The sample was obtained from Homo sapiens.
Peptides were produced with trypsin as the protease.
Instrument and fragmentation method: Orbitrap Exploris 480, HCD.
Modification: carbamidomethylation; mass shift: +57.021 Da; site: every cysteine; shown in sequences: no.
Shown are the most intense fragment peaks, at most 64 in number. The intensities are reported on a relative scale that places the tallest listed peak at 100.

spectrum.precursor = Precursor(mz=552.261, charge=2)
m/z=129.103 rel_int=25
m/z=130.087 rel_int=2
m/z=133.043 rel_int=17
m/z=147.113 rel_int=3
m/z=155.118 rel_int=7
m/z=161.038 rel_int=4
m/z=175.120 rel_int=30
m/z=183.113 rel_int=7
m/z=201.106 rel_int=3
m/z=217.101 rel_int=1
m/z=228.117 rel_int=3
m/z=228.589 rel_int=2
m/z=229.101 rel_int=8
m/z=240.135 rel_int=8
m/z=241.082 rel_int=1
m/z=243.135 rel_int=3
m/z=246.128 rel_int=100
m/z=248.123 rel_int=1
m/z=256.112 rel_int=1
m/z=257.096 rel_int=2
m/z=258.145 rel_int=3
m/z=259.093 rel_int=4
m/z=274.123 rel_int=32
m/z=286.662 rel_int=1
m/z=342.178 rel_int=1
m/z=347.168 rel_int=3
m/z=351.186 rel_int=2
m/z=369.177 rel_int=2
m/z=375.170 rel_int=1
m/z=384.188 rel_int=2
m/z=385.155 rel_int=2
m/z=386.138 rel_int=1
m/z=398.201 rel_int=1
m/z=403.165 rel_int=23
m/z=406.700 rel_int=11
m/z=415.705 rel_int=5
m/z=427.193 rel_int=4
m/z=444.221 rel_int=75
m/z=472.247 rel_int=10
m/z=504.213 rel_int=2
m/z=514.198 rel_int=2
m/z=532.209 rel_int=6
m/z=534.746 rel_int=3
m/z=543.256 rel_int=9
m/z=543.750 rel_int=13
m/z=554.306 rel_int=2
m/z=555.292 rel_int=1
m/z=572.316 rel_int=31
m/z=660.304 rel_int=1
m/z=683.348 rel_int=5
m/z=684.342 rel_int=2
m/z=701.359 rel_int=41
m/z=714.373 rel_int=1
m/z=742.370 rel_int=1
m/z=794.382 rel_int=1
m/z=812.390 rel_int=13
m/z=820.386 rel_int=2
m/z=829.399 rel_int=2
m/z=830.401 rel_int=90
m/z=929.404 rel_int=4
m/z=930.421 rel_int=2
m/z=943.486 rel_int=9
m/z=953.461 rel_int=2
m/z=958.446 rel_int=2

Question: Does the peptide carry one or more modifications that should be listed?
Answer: None.

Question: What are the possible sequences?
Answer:
* CLEEKPGDR 0.99

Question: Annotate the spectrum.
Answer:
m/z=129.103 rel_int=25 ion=?
m/z=130.087 rel_int=2 ion=?
m/z=133.043 rel_int=17 ion=a1
m/z=147.113 rel_int=3 ion=?
m/z=155.118 rel_int=7 ion=?
m/z=161.038 rel_int=4 ion=?
m/z=175.120 rel_int=30 ion=y1
m/z=183.113 rel_int=7 ion=?
m/z=201.106 rel_int=3 ion=?
m/z=217.101 rel_int=1 ion=?
m/z=228.117 rel_int=3 ion=?
m/z=228.589 rel_int=2 ion=?
m/z=229.101 rel_int=8 ion=?
m/z=240.135 rel_int=8 ion=internal EK-H2O
m/z=241.082 rel_int=1 ion=internal EE-H2O
m/z=243.135 rel_int=3 ion=internal LE
m/z=246.128 rel_int=100 ion=a2
m/z=248.123 rel_int=1 ion=?
m/z=256.112 rel_int=1 ion=b2-H2O
m/z=257.096 rel_int=2 ion=?
m/z=258.145 rel_int=3 ion=internal EK
m/z=259.093 rel_int=4 ion=internal EE
m/z=274.123 rel_int=32 ion=b2
m/z=286.662 rel_int=1 ion=y5++
m/z=342.178 rel_int=1 ion=y6-H2O++
m/z=347.168 rel_int=3 ion=y3
m/z=351.186 rel_int=2 ion=y6++
m/z=369.177 rel_int=2 ion=?
m/z=375.170 rel_int=1 ion=a3
m/z=384.188 rel_int=2 ion=?
m/z=385.155 rel_int=2 ion=b3-H2O
m/z=386.138 rel_int=1 ion=?
m/z=398.201 rel_int=1 ion=internal KPGD
m/z=403.165 rel_int=23 ion=b3
m/z=406.700 rel_int=11 ion=y7-H2O++
m/z=415.705 rel_int=5 ion=y7++
m/z=427.193 rel_int=4 ion=y4-NH3
m/z=444.221 rel_int=75 ion=y4
m/z=472.247 rel_int=10 ion=y8++
m/z=504.213 rel_int=2 ion=a4
m/z=514.198 rel_int=2 ion=b4-H2O
m/z=532.209 rel_int=6 ion=b4
m/z=534.746 rel_int=3 ion=?
m/z=543.256 rel_int=9 ion=precursor-H2O++
m/z=543.750 rel_int=13 ion=precursor-NH3++
m/z=554.306 rel_int=2 ion=y5-H2O
m/z=555.292 rel_int=1 ion=y5-NH3
m/z=572.316 rel_int=31 ion=y5
m/z=660.304 rel_int=1 ion=b5
m/z=683.348 rel_int=5 ion=y6-H2O
m/z=684.342 rel_int=2 ion=?
m/z=701.359 rel_int=41 ion=y6
m/z=714.373 rel_int=1 ion=?
m/z=742.370 rel_int=1 ion=?
m/z=794.382 rel_int=1 ion=?
m/z=812.390 rel_int=13 ion=y7-H2O
m/z=820.386 rel_int=2 ion=?
m/z=829.399 rel_int=2 ion=?
m/z=830.401 rel_int=90 ion=y7
m/z=929.404 rel_int=4 ion=b8
m/z=930.421 rel_int=2 ion=?
m/z=943.486 rel_int=9 ion=y8
m/z=953.461 rel_int=2 ion=?
m/z=958.446 rel_int=2 ion=?

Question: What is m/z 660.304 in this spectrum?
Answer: The signal at m/z 660.304 corresponds to b5, namely the first 5 residues (CLEEK), charge 1+.

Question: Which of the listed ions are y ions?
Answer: y1, y3, y4, y5, y6, y7 and y8.

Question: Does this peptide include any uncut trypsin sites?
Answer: No site was missed.